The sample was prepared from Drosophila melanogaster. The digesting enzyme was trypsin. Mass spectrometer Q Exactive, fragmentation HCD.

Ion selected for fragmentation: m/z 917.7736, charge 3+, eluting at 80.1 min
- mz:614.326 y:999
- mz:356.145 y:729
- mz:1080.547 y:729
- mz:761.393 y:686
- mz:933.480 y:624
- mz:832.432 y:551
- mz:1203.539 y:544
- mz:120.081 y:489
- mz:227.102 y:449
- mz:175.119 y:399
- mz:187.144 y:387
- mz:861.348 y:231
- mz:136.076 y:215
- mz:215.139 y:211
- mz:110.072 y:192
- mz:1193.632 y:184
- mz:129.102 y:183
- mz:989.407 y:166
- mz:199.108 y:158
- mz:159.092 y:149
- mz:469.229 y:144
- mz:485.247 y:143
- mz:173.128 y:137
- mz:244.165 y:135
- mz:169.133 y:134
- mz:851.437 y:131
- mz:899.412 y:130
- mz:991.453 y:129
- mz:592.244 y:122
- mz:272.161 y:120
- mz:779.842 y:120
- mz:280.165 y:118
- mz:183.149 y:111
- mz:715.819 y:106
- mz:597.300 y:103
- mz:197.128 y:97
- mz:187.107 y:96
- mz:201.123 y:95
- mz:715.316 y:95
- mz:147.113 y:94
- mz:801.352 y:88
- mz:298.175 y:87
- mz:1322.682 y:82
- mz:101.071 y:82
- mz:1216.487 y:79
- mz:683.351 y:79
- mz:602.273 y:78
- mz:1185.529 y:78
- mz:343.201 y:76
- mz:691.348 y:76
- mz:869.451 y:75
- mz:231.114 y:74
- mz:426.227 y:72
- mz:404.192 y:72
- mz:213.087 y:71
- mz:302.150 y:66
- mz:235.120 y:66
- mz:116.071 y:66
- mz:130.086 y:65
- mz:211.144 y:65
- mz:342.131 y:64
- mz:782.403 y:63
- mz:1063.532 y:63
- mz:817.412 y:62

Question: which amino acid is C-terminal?
R, that is, arginine.

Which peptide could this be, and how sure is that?
1. TLGAPHNAGDGPDPEEIFTAFPINDR (0.99)

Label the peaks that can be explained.
110.072: imm. H | 120.081: imm. F | 175.119: y1 | 183.149: int(PI-CO) | 187.144: a2 | 197.128: b2-H2O | 199.108: int(PE-CO) | 211.144: int(PI) | 213.087: int(PD) | 215.139: b2 | 227.102: int(PE) | 235.120: int(PH) | 244.165: a3 | 272.161: b3 | 342.131: int(DPE) | 343.201: b4 | 356.145: int(PEE) | 404.192: y3 | 469.229: int(PEEI) | 592.244: int(PHNAGD) | 597.300: y5-NH3 | 602.273: b13²⁺ | 614.326: y5 | 691.348: b7 | 715.316: b15²⁺ | 715.819: b15²⁺+i | 761.393: y6 | 779.842: b16²⁺ | 832.432: y7 | 933.480: y8 | 991.453: b11 | 1080.547: y9 | 1185.529: b13-H2O | 1193.632: y10 | 1203.539: b13 | 1322.682: y11

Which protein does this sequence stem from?
Protein FRG1 homolog (FRG1, Q9VWA8), residues 84 to 109.

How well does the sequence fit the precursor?
The calculated m/z is 917.7718, so the error is +1.9 ppm.

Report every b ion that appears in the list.
b2, b3, b4, b7, b11, b13, b15 and b16.

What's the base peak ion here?
It is y5 at m/z 614.326: the last 5 residues (PINDR), charge 1+.